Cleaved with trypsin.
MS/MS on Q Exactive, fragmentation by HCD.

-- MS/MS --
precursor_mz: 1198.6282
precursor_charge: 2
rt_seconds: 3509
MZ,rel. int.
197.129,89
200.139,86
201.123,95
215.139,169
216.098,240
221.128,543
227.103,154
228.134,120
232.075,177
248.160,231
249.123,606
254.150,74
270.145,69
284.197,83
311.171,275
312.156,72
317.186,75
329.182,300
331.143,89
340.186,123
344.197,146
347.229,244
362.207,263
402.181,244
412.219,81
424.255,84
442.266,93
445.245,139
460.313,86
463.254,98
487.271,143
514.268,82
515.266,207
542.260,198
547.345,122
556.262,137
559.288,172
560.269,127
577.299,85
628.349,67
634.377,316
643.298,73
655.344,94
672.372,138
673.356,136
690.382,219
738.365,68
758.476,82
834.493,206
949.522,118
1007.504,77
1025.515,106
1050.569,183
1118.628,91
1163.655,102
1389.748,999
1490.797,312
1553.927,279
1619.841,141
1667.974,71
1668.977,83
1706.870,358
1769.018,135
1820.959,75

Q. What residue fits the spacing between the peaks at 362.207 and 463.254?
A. It works out to 101.047, which fits threonine (T) (residue mass 101.048).

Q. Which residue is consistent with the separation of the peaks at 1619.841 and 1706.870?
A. The difference is 87.029, which corresponds to serine (S), residue mass 87.032.

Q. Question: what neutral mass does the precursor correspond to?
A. Computed: 2395.242 Da. Method: (m/z − 1.00728) × 2.

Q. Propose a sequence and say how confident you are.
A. TFLTNLSETPELTDSISSIVTK
Estimated probability: 99%

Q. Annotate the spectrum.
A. int. LT-H2O 197.129; int. NL-CO 200.139; int. LS 201.123; int. LT 215.139; int. TN 216.098; a2+ 221.128; int. PE 227.103; int. NL 228.134; y2+ 248.160; b2+ 249.123; int. LTN-H2O 311.171; int. LTN 329.182; int. PEL 340.186; b3-H2O+ 344.197; y3+ 347.229; b3+ 362.207; int. LTNL 442.266; b4-H2O+ 445.245; y4+ 460.313; b4+ 463.254; y5+ 547.345; int. PELTD 556.262; b5-H2O+ 559.288; b5-NH3+ 560.269; b5+ 577.299; y6+ 634.377; int. PELTDS 643.298; b6-H2O+ 672.372; b6-NH3+ 673.356; b6+ 690.382; y8+ 834.493; y9+ 949.522; b9+ 1007.504; y10+ 1050.569; y11+ 1163.655; y13+ 1389.748; y14+ 1490.797; y15+ 1619.841; y16+ 1706.870
Probable co-eluting peptide: AC[Carbamidomethyl]IGIITNPVNTTVAIAAEVLKK, charge 2, m/z 1198.68; its peaks: b2+ 232.075; b4+ 402.181; b5+ 515.266; b6+ 628.349; y7+ 758.476; y15+ 1553.927; y16+ 1667.974; y17+ 1769.018